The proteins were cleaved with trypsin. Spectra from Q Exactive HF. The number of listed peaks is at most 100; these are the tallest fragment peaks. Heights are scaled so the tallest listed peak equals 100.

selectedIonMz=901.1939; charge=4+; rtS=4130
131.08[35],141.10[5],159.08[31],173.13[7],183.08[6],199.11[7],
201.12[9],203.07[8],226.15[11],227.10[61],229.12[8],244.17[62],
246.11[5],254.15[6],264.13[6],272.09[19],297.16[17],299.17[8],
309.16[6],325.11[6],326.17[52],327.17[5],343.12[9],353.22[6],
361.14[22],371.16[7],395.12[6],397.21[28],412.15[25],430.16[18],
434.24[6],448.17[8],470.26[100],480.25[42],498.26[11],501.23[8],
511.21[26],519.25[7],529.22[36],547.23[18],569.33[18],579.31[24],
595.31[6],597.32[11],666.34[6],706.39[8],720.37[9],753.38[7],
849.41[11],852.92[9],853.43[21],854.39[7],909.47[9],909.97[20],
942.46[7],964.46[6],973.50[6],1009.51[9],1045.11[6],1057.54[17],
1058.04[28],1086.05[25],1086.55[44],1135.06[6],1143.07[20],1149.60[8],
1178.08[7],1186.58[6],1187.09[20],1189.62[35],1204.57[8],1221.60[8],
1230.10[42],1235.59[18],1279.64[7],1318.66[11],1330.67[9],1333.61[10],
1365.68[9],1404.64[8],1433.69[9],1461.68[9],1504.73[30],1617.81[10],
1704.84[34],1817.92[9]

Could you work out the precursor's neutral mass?
Take the m/z, subtract 1.00728, multiply what remains by 4, and you get 3600.746 Da.

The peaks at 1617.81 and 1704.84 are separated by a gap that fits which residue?
The gap equals 87.03 and corresponds to serine (S), which has a residue mass of 87.03.

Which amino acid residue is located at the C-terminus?
K = lysine.

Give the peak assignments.
y4 470.26, y2 244.17, internal PE 227.10, internal VPE 326.17, y20++ isotope 1086.55, y23++ 1230.10, b6-H2O 529.22, a2 131.08, y10 1189.62, y15 1704.84, b2 159.08, y13 1504.73, y19++ isotope 1058.04, y10+++ 397.21, y20++ 1086.05, b4 361.14, y24+++ 853.43, y21++ 1143.07, b5-H2O 430.16, y5 569.33, b6 547.23, internal PAQ 297.16, y19++ 1057.54, internal PEVAT 498.26, internal PEVATV 597.32, y11 1318.66, y2-H2O 226.15, y14 1617.81, y16 1817.92, b4-H2O 343.12, y15++ 852.92, y16++ 909.47, y12 1433.69, y26++ 1365.68, internal TV 201.12, internal PKEEHV 720.37, y23-NH3++ 1221.60, y6 706.39, b5 448.17, internal SD 203.07, internal EV 229.12, y22-NH3++ 1178.08, internal PE-CO 199.11, internal TV-CO 173.13, y24++ 1279.64, b9-H2O 854.39, y22++ 1186.58, y10++ 595.31, y17++ 973.50, b3 246.11

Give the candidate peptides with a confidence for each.
SASDSVPEVATVSSNGPAQLSIADEPKEEHVPEPK
Assignment confidence: secure

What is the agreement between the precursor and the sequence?
Using the theoretical m/z of 901.1931, one obtains an error of +0.9 ppm.

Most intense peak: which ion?
m/z: 470.26 | Ion: y4 | Description: the last 4 residues (PEPK), charge 1+

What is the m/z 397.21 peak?
m/z 397.21 is y10+++: the last 10 residues (PKEEHVPEPK), charge 3+.